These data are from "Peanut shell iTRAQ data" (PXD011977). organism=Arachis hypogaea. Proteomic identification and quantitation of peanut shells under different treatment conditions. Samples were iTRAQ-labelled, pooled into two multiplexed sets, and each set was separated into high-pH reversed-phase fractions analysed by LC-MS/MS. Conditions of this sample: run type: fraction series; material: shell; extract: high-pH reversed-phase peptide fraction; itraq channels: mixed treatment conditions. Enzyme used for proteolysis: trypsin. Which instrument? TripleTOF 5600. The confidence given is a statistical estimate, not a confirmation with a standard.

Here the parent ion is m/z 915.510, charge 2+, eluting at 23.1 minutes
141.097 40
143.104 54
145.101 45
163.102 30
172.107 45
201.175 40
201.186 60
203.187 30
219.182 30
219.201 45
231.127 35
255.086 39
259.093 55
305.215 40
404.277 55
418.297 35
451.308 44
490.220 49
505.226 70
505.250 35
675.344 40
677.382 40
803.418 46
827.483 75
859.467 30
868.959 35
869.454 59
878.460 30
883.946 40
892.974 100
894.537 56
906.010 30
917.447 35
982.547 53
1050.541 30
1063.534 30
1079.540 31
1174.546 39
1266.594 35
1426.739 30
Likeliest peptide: (+304.21)-VGSELMESEIK(+304.21) (90%)
Bond coverage: 4 of 10 | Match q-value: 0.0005
What each peak is: b1 at 404.277, b4 at 677.382, b7 at 1050.541, b9 at 1266.594, y10 at 1426.739